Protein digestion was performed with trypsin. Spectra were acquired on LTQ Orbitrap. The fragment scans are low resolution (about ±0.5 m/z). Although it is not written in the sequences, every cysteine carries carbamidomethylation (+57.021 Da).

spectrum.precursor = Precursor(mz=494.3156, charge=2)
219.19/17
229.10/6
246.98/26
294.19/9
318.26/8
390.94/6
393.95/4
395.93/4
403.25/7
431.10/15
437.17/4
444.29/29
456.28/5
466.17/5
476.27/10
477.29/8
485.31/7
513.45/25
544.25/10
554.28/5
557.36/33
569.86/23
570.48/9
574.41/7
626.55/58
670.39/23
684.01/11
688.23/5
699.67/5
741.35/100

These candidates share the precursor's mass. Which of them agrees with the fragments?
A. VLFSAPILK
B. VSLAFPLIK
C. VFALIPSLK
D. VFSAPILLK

Answer: C
Match counts for b and y ions: 1 for A, 2 for B, 8 for C and 3 for D.

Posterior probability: 0.99
Marked peaks: 219.19 -> a2 | 229.10 -> b2-H2O | 246.98 -> b2 | 318.26 -> b3 | 403.25 -> a4 | 431.10 -> b4 | 444.29 -> y4 | 485.31 -> prec-H2O^2 | 544.25 -> b5 | 557.36 -> y5 | 670.39 -> y6 | 741.35 -> y7